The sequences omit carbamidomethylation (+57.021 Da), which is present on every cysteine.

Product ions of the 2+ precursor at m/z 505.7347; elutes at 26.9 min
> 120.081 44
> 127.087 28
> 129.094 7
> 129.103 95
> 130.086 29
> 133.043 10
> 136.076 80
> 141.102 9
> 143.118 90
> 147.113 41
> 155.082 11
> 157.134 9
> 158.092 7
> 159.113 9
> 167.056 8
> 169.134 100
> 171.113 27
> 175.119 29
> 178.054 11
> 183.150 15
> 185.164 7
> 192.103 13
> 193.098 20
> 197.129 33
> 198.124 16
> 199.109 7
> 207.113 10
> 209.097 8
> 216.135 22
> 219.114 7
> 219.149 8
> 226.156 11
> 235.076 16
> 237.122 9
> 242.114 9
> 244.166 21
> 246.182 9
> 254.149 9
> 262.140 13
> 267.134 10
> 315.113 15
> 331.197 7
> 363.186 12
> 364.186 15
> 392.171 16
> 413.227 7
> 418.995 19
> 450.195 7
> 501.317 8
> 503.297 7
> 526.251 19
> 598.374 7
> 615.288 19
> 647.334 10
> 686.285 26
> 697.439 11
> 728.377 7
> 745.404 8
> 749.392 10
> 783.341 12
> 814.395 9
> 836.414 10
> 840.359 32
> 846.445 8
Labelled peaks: 147.11 is y1 +K | 262.14 is y2 +D | 363.19 is y3 +T | 526.25 is y4 +Y | 686.29 is y5 +C | 783.34 is y6 +P | 392.17 is y6++ | 840.36 is y7 +G | 171.11 is b2 +GI | 129.10 is y1-H2O | 130.09 is y1-NH3 | 143.12 is a2 | 315.11 is int(GPC) | 133.04 is imm(C(cam)) | 136.08 is imm(Y)
Assignment: GIGPCYTDK, 99%
Formula: C43H67N11O15S | Calculated mass: 1009.4539 Da | Error: +1.0 ppm | Intensity explained: 43% | Cleavages seen: 7 of 8 | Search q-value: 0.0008 | Observed mass: 1009.455 Da

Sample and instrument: Cell pellets lysed by bead beating in TEAB/NaDOC/B-PER, TCA precipitation, reduction, alkylation, trypsin digestion, HLB SPE; nanoLC C18 (EASY-nLC 1200) with Q Exactive Plus Orbitrap, DDA top 10, label-free quantification. The sample: organism: Clostridium kluyveri-dominated enrichment culture; material: cell pellet; medium: mineral medium. Peptides were generated by digestion with trypsin. These are HCD spectra.